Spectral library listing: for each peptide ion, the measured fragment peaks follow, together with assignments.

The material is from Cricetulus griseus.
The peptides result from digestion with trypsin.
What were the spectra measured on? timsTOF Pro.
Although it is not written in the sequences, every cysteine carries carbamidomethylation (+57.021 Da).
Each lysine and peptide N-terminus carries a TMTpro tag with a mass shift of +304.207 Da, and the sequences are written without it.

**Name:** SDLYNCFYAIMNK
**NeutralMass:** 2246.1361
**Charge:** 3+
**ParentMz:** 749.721
110.070,2.5
115.060,3.2
120.082,49.0 (F immonium)
136.077,100.0 (Y immonium)
143.088,3.2
183.119,3.9
205.104,5.3
212.115,2.7
230.172,2.4
231.036,7.1
237.095,6.6
247.213,3.2
251.250,64.2
255.250,73.1
257.258,80.1
259.262,80.5
261.269,76.2
265.286,86.8
305.217,2.5
309.206,3.9
313.239,7.9
317.180,5.6
345.262,2.8
349.226,2.6
357.334,3.1
367.234,5.0
373.154,2.3
418.282,2.6
451.319,13.1 (y1)
457.747,3.6
507.268,6.9 (b2)
508.332,2.5
565.358,22.5 (y2)
576.336,3.7
603.376,5.5
619.391,2.9
620.356,32.3 (b3)
638.343,2.7
649.401,4.0
655.408,3.0
678.384,3.1
696.401,30.5 (y3)
752.458,8.3
755.432,2.5
763.368,4.4
765.444,2.6
783.420,27.7 (b4)
809.490,12.1 (y4)
880.521,11.0 (y5)
883.011,4.1
884.533,3.3
897.459,22.8 (b5)
966.486,25.3
1029.500,4.1 (a6)
1044.585,2.6
1057.491,24.4 (b6)
1060.490,3.9
1176.564,2.4 (a7)
1204.555,3.5 (b7)
1248.782,8.3
1535.893,4.0
1664.960,23.2
1877.115,3.9
2091.193,3.2
Confidence: 99%